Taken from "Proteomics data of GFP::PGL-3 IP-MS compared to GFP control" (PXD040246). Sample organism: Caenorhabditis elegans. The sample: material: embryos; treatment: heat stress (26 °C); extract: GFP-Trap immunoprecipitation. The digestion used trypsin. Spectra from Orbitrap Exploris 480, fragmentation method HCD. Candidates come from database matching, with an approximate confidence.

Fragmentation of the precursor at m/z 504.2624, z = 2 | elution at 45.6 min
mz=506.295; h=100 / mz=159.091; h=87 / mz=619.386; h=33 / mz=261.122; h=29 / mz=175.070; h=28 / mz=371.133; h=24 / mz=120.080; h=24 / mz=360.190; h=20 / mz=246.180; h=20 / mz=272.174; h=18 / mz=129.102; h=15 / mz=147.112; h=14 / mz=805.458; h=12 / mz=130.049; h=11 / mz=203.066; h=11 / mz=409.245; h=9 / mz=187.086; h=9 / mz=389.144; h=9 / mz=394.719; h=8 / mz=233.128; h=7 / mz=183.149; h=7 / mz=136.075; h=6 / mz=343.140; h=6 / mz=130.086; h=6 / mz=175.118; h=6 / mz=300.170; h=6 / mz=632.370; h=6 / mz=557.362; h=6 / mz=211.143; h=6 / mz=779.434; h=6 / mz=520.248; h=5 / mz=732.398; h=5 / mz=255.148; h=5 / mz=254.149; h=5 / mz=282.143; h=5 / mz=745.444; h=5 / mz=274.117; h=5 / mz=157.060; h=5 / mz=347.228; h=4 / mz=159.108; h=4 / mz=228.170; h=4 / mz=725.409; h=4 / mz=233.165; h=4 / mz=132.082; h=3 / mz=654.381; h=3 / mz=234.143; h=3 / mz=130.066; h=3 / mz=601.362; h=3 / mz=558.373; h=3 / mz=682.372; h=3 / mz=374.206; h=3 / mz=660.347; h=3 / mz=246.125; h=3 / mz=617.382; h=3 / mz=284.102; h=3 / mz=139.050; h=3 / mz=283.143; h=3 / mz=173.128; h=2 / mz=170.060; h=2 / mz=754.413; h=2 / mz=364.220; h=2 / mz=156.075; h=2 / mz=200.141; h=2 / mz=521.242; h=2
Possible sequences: {"DSWIPYVK": "99%"}
Mods: none; Mass error: -2.1 ppm; Matched intensity: 73%; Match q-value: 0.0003; Source protein: ATP-dependent RNA helicase (mel-46, G5ED26); Position in protein: 699-706; Stretches of unproven order: D1-S2
Interpreted peaks:
| m/z | ion |
|---|---|
| 147.112 | y1+ |
| 246.180 | y2+ |
| 409.245 | y3+ |
| 506.295 | y4+ |
| 619.386 | y5+ |
| 805.458 | y6+ |
| 203.066 | b2+ |
| 389.144 | b3+ |
| 129.102 | y1-H2O+ |
| 130.086 | y1-NH3+ |
| 228.170 | y2-H2O+ |
| 394.719 | y6-NH3++ |
| 371.133 | b3-H2O+ |
| 175.070 | a2+ |
| 183.149 | internal IP-CO |
| 211.143 | internal IP |
| 233.128 | internal PY-CO |
| 261.122 | internal PY |
| 272.174 | internal WI-CO |
| 274.117 | internal SW |
| 300.170 | internal WI |
| 360.190 | internal PYV |
| 374.206 | internal IPY |
| 136.075 | immonium Y |
| 159.091 | immonium W |